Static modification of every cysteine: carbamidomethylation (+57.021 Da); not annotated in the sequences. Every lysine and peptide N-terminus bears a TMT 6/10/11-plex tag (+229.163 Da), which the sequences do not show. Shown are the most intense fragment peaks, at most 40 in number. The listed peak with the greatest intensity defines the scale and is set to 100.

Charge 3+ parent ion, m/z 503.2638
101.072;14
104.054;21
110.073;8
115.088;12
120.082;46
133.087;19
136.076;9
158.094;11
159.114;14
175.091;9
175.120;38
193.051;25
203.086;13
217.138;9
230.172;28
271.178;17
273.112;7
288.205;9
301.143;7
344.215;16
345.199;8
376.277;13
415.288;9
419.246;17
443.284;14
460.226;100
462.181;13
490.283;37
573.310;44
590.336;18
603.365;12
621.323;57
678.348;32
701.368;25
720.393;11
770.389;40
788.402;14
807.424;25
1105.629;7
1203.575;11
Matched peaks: 175.12 y1 +R | 288.21 y2 +L | 419.25 y3 +M | 490.28 y4 +A | 621.32 y5 +M | 720.39 y6 +V | 807.42 y7 +S | 345.20 b1 +D | 460.23 b2 +D | 573.31 b3 +L | 701.37 b4 +Q | 788.40 b5 +S | 158.09 y1-NH3 | 271.18 y2-NH3 | 770.39 b5-H2O | 1203.58 b9-NH3 | 175.09 int. MA-CO | 203.09 int. MA | 101.07 Imm-Q | 104.05 Imm-M | 230.17 whole tag
Candidates, best first:
#1 DDLQSVMAMLR - confident, 99%
Modifications: only the fixed ones | Formula: C60[13C]4H111N16[15N]O20S2 | Monoisotopic mass: 1506.7737 Da | Precursor mass error: -2.8 ppm | Intensity explained: 65% | Bonds covered: 10 of 10 | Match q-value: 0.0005 | Protein match: Nucleotide-binding protein H16_A3060 (H16_A3060, Q0K786) | Location: 136-146 | Protein's organism: Cupriavidus necator

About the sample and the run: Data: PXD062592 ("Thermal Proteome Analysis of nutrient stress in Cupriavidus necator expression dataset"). The sample material stems from Cupriavidus necator H16. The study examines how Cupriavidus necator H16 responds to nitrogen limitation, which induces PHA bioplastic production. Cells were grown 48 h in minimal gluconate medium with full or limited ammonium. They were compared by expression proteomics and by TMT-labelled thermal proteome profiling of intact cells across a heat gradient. Conditions of this sample: strain: H16; material: cells. Protease used: trypsin. The peptides were measured on Q Exactive. Charge deconvolution was applied to those fragments whose charge was readable.